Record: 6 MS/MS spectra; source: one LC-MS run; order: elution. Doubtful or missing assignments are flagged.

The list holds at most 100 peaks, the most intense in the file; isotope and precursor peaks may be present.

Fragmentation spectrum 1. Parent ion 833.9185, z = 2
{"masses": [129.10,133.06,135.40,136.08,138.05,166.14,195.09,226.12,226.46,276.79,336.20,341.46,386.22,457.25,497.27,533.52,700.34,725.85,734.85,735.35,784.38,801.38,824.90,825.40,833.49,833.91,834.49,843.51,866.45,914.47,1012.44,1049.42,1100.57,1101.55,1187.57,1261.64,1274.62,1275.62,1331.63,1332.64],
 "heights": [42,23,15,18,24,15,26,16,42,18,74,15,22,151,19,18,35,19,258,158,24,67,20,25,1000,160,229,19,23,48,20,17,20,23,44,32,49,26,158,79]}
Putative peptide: VVHGSSWITGADAPNR (high, 99%)
Error: +0.1 ppm
Peak assignments: 386.22 y3 | 457.25 y4 | 700.34 y7 | 801.38 y8 | 914.47 y9 | 1187.57 y11 | 1274.62 y12 | 1331.63 y13 | 734.85 y14++ | 784.38 y15++ | 336.20 b3 | 866.45 b8 | 725.85 y14-H2O++ | 824.90 precursor-H2O++ | 825.40 precursor-NH3++ | 833.91 precursor++ | 195.09 int(HG) | 735.35 y14++ iso1 | 1275.62 y12 iso1 | 1332.64 y13 iso1

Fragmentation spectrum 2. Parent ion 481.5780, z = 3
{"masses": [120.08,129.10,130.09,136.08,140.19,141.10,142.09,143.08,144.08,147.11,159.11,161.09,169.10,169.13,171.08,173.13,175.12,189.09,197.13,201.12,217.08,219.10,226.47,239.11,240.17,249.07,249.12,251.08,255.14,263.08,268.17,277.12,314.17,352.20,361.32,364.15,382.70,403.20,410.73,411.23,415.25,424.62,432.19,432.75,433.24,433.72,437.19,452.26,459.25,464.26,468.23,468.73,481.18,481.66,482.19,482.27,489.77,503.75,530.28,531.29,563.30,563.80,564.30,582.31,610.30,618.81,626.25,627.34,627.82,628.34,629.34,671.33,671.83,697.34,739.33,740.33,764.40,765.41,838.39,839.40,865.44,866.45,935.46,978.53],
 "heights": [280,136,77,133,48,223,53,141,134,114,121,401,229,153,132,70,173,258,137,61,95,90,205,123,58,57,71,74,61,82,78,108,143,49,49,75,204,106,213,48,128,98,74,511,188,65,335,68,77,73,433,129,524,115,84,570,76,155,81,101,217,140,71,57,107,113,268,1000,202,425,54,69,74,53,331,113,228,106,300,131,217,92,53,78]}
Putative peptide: TSEFLTHPAFHR (high, 99%)
Error: +1.3 ppm
Peak assignments: 175.12 y1 | 459.25 y3 | 530.28 y4 | 627.34 y5 | 314.17 y5++ | 764.40 y6 | 382.70 y6++ | 865.44 y7 | 978.53 y8 | 489.77 y8++ | 563.30 y9++ | 627.82 y10++ | 671.33 y11++ | 189.09 b2 | 610.30 y5-NH3 | 171.08 b2-H2O | 161.09 a2 | 352.20 int(LTH) | 364.15 int(SEF) | 120.08 imm(F) | 563.80 y9++ iso1 | 628.34 y5 iso1 | 629.34 y5 iso2 | 671.83 y11++ iso1 | 765.41 y6 iso1 | 866.45 y7 iso1

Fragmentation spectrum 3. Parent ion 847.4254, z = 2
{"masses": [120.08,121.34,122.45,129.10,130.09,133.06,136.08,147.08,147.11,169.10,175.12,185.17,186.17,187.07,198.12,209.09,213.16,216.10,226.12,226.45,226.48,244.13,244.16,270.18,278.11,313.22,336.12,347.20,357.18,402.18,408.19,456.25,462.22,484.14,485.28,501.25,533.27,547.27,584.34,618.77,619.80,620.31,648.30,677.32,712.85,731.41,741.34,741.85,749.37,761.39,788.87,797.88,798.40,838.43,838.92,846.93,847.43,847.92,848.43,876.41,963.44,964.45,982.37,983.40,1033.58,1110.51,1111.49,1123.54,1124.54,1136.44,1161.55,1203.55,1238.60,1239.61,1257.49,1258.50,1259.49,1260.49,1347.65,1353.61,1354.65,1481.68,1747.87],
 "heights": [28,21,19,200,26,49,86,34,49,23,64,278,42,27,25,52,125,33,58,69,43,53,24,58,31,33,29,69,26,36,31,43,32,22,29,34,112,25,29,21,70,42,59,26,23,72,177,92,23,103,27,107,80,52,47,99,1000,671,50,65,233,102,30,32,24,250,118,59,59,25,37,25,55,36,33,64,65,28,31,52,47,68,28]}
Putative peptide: VLGADKFSDLDADTAR (high, 99%)
Error: +2.6 ppm
Peak assignments: 175.12 y1 | 347.20 y3 | 462.22 y4 | 533.27 y5 | 648.30 y6 | 761.39 y7 | 876.41 y8 | 963.44 y9 | 1110.51 y10 | 1238.60 y11 | 619.80 y11++ | 1353.61 y12 | 677.32 y12++ | 712.85 y13++ | 1481.68 y14 | 741.34 y14++ | 797.88 y15++ | 213.16 b2 | 270.18 b3 | 456.25 b5 | 584.34 b6 | 731.41 b7 | 1347.65 b13 | 788.87 y15-H2O++ | 185.17 a2 | 838.43 precursor-H2O++ | 847.43 precursor++ | 187.07 int(AD) | 244.13 int(DK) | 357.18 int(LGAD) | 120.08 imm(F) | 186.17 a2 iso1 | 620.31 y11++ iso1 | 741.85 y14++ iso1 | 838.92 precursor-H2O++ iso1 | 847.92 precursor++ iso1 | 964.45 y9 iso1 | 1239.61 y11 iso1

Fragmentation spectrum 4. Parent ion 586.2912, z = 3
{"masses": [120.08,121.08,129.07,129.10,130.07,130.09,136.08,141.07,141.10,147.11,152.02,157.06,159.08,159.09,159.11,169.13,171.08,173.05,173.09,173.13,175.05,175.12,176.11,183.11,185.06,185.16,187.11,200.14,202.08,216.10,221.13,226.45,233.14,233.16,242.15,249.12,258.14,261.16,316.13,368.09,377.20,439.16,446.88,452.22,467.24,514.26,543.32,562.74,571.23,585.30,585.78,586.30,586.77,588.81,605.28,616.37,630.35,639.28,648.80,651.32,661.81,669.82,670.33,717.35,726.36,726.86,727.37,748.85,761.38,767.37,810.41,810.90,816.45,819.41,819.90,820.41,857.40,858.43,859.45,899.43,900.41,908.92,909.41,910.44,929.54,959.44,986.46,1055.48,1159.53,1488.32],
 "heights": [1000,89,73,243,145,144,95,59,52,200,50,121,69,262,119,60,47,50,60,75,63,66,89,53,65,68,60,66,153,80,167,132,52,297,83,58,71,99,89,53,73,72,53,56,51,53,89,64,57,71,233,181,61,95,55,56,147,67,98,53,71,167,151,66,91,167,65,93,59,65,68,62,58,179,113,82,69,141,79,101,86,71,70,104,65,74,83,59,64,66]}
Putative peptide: FIISHEGDPMSPEGIK (high, 99%)
Error: +0.9 ppm
Peak assignments: 147.11 y1 | 159.11 y3++ | 543.32 y5 | 630.35 y6 | 761.38 y7 | 858.43 y8 | 1159.53 y11 | 648.80 y12++ | 748.85 y14++ | 261.16 b2 | 899.43 b8 | 129.10 y1-H2O | 130.09 y1-NH3 | 233.16 a2 | 316.13 int(PMS) | 439.16 int(HEGD) | 120.08 imm(F) | 121.08 imm(F) iso1

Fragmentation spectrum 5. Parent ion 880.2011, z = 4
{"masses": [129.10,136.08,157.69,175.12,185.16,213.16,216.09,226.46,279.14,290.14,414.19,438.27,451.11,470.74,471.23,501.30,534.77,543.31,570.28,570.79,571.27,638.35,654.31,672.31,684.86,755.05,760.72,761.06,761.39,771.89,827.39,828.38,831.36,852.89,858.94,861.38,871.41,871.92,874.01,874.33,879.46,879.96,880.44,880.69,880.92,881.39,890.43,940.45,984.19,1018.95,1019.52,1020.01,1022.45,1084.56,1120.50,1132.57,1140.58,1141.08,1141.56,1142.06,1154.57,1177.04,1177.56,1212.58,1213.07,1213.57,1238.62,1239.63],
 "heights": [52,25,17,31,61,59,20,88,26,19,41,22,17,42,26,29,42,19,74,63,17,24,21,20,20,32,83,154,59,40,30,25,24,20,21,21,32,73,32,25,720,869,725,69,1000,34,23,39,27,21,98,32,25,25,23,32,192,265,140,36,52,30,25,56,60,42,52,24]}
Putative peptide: HGIYNQNLQAVPPTGSISYINHSTSSIHPVASK (low, 60%)
Peak assignments: 501.30 y5 | 638.35 y6 | 1140.58 y22++ | 760.72 y22+++ | 827.39 b7 | 414.19 b7++ | 940.45 b8 | 470.74 b8++ | 534.77 b9++ | 570.28 b10++ | 1238.62 b11 | 129.10 y1-H2O | 136.08 imm(Y) | 471.23 b8++ iso1 | 570.79 b10++ iso1 | 761.06 y22+++ iso1 | 761.39 y22+++ iso2 | 828.38 b7 iso1 | 1141.08 y22++ iso1 | 1239.63 b11 iso1

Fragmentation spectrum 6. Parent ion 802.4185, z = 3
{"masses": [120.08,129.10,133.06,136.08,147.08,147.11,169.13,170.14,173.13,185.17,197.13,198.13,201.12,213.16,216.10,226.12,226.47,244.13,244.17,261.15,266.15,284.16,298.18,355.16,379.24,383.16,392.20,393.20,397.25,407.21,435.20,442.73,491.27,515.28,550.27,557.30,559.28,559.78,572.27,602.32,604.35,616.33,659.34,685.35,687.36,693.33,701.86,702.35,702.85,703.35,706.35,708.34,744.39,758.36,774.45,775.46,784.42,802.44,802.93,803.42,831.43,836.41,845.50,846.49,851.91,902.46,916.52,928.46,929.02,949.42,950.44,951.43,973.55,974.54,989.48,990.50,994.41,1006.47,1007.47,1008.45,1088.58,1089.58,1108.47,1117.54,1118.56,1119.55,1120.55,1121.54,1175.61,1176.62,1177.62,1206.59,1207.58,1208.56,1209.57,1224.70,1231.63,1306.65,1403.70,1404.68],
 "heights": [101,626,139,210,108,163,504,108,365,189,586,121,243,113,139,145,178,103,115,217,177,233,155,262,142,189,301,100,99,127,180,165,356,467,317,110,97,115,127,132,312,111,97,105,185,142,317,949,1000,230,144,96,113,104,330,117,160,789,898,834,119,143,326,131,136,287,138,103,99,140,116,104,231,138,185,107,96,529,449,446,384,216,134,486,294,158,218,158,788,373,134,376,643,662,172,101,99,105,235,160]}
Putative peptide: KDGTITAGSASQISDGAAAVIVMNK (high, 99%)
Error: +2.9 ppm
Peak assignments: 147.11 y1 | 261.15 y2 | 392.20 y3 | 491.27 y4 | 604.35 y5 | 774.45 y7 | 845.50 y8 | 916.52 y9 | 973.55 y10 | 1088.58 y11 | 1175.61 y12 | 244.13 b2 | 515.28 b5 | 616.33 b6 | 687.36 b7 | 744.39 b8 | 831.43 b9 | 902.46 b10 | 989.48 b11 | 1117.54 b12 | 559.28 b12++ | 659.34 b14++ | 851.91 b19++ | 129.10 y1-H2O | 226.12 b2-H2O | 407.21 b9-H2O++ | 442.73 b10-H2O++ | 550.27 b12-H2O++ | 708.34 b15-NH3++ | 1121.54 b24-NH3++ | 803.42 a9 | 216.10 int(AGS) | 393.20 y3 iso1 | 559.78 b12++ iso1 | 775.46 y7 iso1 | 846.49 y8 iso1 | 974.54 y10 iso1 | 1089.58 y11 iso1 | 1176.62 y12 iso1 | 1177.62 y12 iso2

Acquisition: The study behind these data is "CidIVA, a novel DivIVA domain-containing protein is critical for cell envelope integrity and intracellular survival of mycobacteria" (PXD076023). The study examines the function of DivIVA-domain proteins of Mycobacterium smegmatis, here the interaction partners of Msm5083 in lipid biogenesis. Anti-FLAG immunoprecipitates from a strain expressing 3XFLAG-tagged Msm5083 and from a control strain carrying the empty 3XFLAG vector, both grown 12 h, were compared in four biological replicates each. The digestion used trypsin. Note that the data were acquired on orbitrap with HCD fragmentation.